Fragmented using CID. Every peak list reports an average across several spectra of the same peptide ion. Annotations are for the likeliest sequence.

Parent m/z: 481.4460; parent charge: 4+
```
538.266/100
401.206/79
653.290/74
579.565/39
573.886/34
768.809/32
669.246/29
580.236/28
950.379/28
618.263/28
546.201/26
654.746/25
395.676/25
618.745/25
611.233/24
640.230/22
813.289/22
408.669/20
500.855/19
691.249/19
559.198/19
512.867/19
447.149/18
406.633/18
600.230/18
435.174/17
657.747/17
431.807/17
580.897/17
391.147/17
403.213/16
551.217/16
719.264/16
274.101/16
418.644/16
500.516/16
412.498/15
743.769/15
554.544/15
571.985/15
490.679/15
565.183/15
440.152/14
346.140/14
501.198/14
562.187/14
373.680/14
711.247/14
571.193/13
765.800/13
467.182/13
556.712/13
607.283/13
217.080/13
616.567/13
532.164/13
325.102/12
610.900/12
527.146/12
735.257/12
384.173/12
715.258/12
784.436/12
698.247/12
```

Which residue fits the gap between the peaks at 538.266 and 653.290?
The gap comes to 115.024. The residue that fits is asparagine (N) with deamidation, residue mass 115.027.

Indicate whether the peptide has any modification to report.
Yes, carbamidomethylation on C9 and deamidation on N11.

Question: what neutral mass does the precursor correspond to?
Taking the proton mass 1.00728 off the m/z and then multiplying by 4 gives 1921.755 Da.

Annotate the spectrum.
b3 = 274.101; y3-17 = 384.173; y6^2 = 395.676; y3 = 401.206; y7-17^2 = 467.182; y4 = 538.266; y13^3 = 579.565; y5 = 653.290; y7 = 950.379

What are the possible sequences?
{"GESNWDHFC(cam)HN(deam)HPER": "99%"}